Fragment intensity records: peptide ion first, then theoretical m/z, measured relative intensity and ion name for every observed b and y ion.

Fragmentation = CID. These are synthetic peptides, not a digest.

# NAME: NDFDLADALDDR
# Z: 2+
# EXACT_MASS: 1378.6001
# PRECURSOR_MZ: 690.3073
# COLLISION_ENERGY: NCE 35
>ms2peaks
mz 230.077 abund 11.8 (b2)
mz 290.146 abund 14.1 (y2)
mz 352.664 abund 2.4 (y6^2)
mz 377.146 abund 24.7 (b3)
mz 388.183 abund 4.7 (y7^2)
mz 405.173 abund 32.9 (y3)
mz 444.725 abund 3.5 (y8^2)
mz 492.173 abund 23.5 (b4)
mz 502.238 abund 5.9 (y9^2)
mz 518.257 abund 31.8 (y4)
mz 575.772 abund 11.8 (y10^2)
mz 589.294 abund 42.4 (y5)
mz 605.257 abund 60.0 (b5)
mz 633.286 abund 29.4 (y11^2)
mz 676.294 abund 48.2 (b6)
mz 704.321 abund 77.6 (y6)
mz 775.358 abund 100.0 (y7)
mz 791.321 abund 25.9 (b7)
mz 862.358 abund 21.2 (b8)
mz 888.442 abund 38.8 (y8)
mz 975.442 abund 27.1 (b9)
mz 1003.469 abund 60.0 (y9)
mz 1090.469 abund 11.8 (b10)
mz 1150.537 abund 36.5 (y10)
mz 1205.496 abund 11.8 (b11)
mz 1265.564 abund 2.4 (y11)
END

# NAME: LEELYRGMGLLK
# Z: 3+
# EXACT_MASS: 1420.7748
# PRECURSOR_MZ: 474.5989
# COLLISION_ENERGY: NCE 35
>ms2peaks
mz 215.655 abund 10.0 (y4^2)
mz 243.134 abund 12.0 (b2)
mz 372.177 abund 2.0 (b3)
mz 402.716 abund 2.0 (b6^2)
mz 430.302 abund 1.0 (y4)
mz 469.268 abund 4.0 (y8^2)
mz 525.810 abund 9.0 (y9^2)
mz 581.800 abund 3.0 (b10^2)
mz 590.331 abund 100.0 (y10^2)
mz 618.364 abund 2.0 (y6)
mz 654.853 abund 29.0 (y11^2)
END

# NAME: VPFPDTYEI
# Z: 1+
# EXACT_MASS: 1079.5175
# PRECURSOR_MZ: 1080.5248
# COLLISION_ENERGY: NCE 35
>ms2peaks
mz 344.197 abund 2.0 (b3)
mz 424.208 abund 1.0 (y3)
mz 441.250 abund 1.0 (b4)
mz 525.255 abund 2.0 (y4)
mz 556.277 abund 15.0 (b5)
mz 657.324 abund 8.0 (b6)
mz 737.335 abund 100.0 (y6)
mz 820.388 abund 26.0 (b7)
mz 884.404 abund 43.0 (y7)
mz 949.430 abund 71.0 (b8)
mz 981.456 abund 32.0 (y8)
END

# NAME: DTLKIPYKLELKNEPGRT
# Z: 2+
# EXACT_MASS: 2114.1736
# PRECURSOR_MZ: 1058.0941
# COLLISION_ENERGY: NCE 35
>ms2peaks
mz 330.166 abund 3.0 (b3)
mz 430.241 abund 29.0 (y4)
mz 458.261 abund 14.0 (b4)
mz 536.824 abund 2.0 (b9^2)
mz 559.283 abund 5.0 (y5)
mz 571.345 abund 60.0 (b5)
mz 668.398 abund 2.0 (b6)
mz 673.326 abund 15.0 (y6)
mz 724.399 abund 1.0 (y12^2)
mz 772.925 abund 23.0 (y13^2)
mz 801.421 abund 14.0 (y7)
mz 829.467 abund 23.0 (y14^2)
mz 831.461 abund 3.0 (b7)
mz 893.515 abund 21.0 (y15^2)
mz 914.505 abund 27.0 (y8)
mz 920.514 abund 4.0 (b16^2)
mz 950.057 abund 14.0 (y16^2)
mz 959.556 abund 4.0 (b8)
mz 998.565 abund 38.0 (b17^2)
mz 1000.581 abund 100.0 (y17^2)
mz 1043.548 abund 15.0 (y9)
END

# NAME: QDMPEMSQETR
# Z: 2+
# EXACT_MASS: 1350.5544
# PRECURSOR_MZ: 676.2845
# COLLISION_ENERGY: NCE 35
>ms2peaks
mz 244.093 abund 8.0 (b2)
mz 276.167 abund 10.0 (y2)
mz 375.133 abund 28.0 (b3)
mz 376.174 abund 2.0 (y6^2)
mz 405.209 abund 9.0 (y3)
mz 489.221 abund 88.0 (y8^2)
mz 533.268 abund 12.0 (y4)
mz 554.742 abund 22.0 (y9^2)
mz 601.229 abund 3.0 (b5)
mz 612.255 abund 2.0 (y10^2)
mz 620.300 abund 43.0 (y5)
mz 732.269 abund 5.0 (b6)
mz 751.340 abund 21.0 (y6)
mz 819.301 abund 1.0 (b7)
mz 880.383 abund 6.0 (y7)
mz 947.360 abund 1.0 (b8)
mz 977.436 abund 100.0 (y8)
mz 1076.402 abund 3.0 (b9)
mz 1108.476 abund 15.0 (y9)
mz 1177.450 abund 2.0 (b10)
mz 1223.503 abund 1.0 (y10)
END

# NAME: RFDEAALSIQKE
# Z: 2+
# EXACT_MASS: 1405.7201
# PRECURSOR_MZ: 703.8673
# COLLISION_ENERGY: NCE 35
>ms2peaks
mz 276.155 abund 18.0 (y2)
mz 304.177 abund 2.0 (b2)
mz 345.664 abund 1.0 (b6^2)
mz 402.206 abund 3.0 (b7^2)
mz 404.214 abund 6.0 (y3)
mz 419.204 abund 17.0 (b3)
mz 445.722 abund 5.0 (b8^2)
mz 502.264 abund 2.0 (b9^2)
mz 517.298 abund 34.0 (y4)
mz 548.246 abund 11.0 (b4)
mz 552.283 abund 3.0 (y10^2)
mz 566.293 abund 3.0 (b10^2)
mz 604.330 abund 23.0 (y5)
mz 619.283 abund 12.0 (b5)
mz 625.817 abund 4.0 (y11^2)
mz 630.341 abund 15.0 (b11^2)
mz 690.321 abund 22.0 (b6)
mz 717.414 abund 6.0 (y6)
mz 788.451 abund 5.0 (y7)
mz 803.405 abund 50.0 (b7)
mz 859.488 abund 8.0 (y8)
mz 890.437 abund 52.0 (b8)
mz 988.531 abund 15.0 (y9)
mz 1003.521 abund 61.0 (b9)
mz 1103.558 abund 5.0 (y10)
mz 1131.579 abund 100.0 (b10)
mz 1250.626 abund 1.0 (y11)
mz 1259.674 abund 4.0 (b11)
END

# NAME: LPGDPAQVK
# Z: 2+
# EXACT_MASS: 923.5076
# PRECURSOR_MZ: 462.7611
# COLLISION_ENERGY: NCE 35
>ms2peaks
mz 211.144 abund 3.0 (b2)
mz 271.668 abund 1.0 (y5^2)
mz 383.193 abund 16.0 (b4)
mz 406.219 abund 100.0 (y8^2)
mz 542.330 abund 24.0 (y5)
mz 657.357 abund 1.0 (y6)
mz 679.341 abund 1.0 (b7)
mz 714.378 abund 19.0 (y7)
mz 778.409 abund 2.0 (b8)
mz 811.431 abund 6.0 (y8)
END

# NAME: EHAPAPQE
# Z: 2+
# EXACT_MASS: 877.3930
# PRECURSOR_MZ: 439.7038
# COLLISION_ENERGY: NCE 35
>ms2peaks
mz 148.060 abund 26.0 (y1)
mz 267.109 abund 3.0 (b2)
mz 276.119 abund 5.0 (y2)
mz 302.148 abund 8.0 (b6^2)
mz 338.146 abund 7.0 (b3)
mz 366.177 abund 71.0 (b7^2)
mz 373.172 abund 100.0 (y3)
mz 506.236 abund 100.0 (b5)
mz 541.262 abund 4.0 (y5)
mz 603.289 abund 7.0 (b6)
mz 612.299 abund 2.0 (y6)
mz 731.347 abund 64.0 (b7)
END